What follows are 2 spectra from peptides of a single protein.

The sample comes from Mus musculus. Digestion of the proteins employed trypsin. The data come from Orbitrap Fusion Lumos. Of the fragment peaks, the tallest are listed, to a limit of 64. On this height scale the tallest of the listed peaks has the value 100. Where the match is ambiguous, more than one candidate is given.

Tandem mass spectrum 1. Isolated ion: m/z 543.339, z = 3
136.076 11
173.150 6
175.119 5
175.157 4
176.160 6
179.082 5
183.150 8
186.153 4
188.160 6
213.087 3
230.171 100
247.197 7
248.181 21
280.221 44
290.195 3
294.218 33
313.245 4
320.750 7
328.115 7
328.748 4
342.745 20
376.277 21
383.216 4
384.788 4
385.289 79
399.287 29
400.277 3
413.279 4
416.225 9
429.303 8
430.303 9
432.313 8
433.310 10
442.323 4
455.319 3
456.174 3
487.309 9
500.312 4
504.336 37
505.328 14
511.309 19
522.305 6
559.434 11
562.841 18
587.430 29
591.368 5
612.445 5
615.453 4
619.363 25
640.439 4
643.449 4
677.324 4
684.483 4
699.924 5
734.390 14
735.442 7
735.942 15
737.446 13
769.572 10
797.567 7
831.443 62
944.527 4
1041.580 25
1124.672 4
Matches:
#1 [TMT6plex]-K[TMT6plex]PIPDDQK[TMT6plex] (confidence 0.99)
Interpreted peaks:
213.087 internal PD
230.171 tag ion
294.218 b(1)²⁺
328.115 internal PDD
342.745 b(2)²⁺
376.277 y(1)
399.287 b(3)²⁺
416.225 y(5)²⁺
456.174 internal PDDQ
487.309 y(2)-NH3
504.336 y(2)
505.328 b(5)²⁺
559.434 a(1)
562.841 b(6)²⁺
587.430 b(1)
619.363 y(3)
684.483 b(2)
734.390 y(4)
769.572 a(3)
797.567 b(3)
831.443 y(5)
944.527 y(6)
1041.580 y(7)
1124.672 b(6)

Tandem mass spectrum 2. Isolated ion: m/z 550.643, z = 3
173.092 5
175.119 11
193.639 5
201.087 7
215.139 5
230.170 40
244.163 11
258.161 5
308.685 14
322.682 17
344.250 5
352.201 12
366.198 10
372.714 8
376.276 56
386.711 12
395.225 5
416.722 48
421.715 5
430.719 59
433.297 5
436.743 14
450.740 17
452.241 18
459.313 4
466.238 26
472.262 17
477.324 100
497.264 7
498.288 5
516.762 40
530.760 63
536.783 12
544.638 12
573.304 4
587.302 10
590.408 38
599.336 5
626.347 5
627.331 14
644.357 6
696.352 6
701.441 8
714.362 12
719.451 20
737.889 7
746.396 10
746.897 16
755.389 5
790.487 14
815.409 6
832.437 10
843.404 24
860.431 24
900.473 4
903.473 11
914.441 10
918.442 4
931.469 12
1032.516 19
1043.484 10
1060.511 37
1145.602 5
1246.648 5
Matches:
#1 [TMT6plex]-REESEAELTK[TMT6plex] (confidence 0.99)
Interpreted peaks:
173.092 internal EA-CO
193.639 b(1)²⁺
201.087 internal EA
215.139 internal LT
230.170 tag ion
258.161 b(2)²⁺
322.682 b(3)²⁺
366.198 b(4)²⁺
376.276 y(1)
421.715 b(5)-H2O²⁺
430.719 b(5)²⁺
459.313 y(2)-H2O
466.238 b(6)²⁺
477.324 y(2)
498.288 b(2)-NH3
530.760 b(7)²⁺
544.638 parent-H2O³⁺
587.302 b(8)²⁺
590.408 y(3)
626.347 b(3)-H2O
627.331 b(3)-NH3
644.357 b(3)
701.441 y(4)-H2O
714.362 b(4)-NH3
719.451 y(4)
790.487 y(5)
832.437 a(5)
843.404 b(5)-NH3
860.431 b(5)
903.473 a(6)
914.441 b(6)-NH3
931.469 b(6)
1032.516 a(7)
1043.484 b(7)-NH3
1060.511 b(7)
1246.648 y(9)-H2O

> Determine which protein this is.
Protein piccolo (Pclo, Q9QYX7).